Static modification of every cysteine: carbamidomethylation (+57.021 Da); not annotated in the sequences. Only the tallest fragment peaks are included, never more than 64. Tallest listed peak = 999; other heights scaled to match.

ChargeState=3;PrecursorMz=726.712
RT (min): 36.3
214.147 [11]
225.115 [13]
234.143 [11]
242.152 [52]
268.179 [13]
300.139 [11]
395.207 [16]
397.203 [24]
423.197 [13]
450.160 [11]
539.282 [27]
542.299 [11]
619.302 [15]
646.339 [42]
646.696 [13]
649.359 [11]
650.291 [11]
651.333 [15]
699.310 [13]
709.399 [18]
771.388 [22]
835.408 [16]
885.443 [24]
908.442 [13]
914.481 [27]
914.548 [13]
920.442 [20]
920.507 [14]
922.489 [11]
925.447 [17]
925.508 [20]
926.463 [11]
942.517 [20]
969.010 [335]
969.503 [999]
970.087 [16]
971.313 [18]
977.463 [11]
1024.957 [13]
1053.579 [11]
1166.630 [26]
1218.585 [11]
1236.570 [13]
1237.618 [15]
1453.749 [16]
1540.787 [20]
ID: LQPAVESSEALKSEGLSFASK (prob. 99%)
Modified residues: none
Calculated mass: 2177.1216 Da
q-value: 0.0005
Source protein: monodehydroascorbate reductase (NADH) (COLO4_29787, A0A1R3HD85)
Position in protein: 413-433
Measured neutral mass: 2177.114 Da
Fragment matches: a2 214.15, b2-NH3 225.12, y2 234.14, b2 242.15, int(PAVE) 397.20, y5 539.28, y19+++ 646.34, y7 709.40, y16++ 835.41, y9-NH3 908.44, y18++ 920.44, y9 925.45, y9 isotope 926.46, y19++ 969.01, y10 1053.58, y11 1166.63, y14 1453.75, y15 1540.79

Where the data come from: Organism of origin: Corchorus olitorius. The sample: strain: O-4; material: seedling. The proteins underwent trypsin digestion. The mass spectrometer was TripleTOF 6600.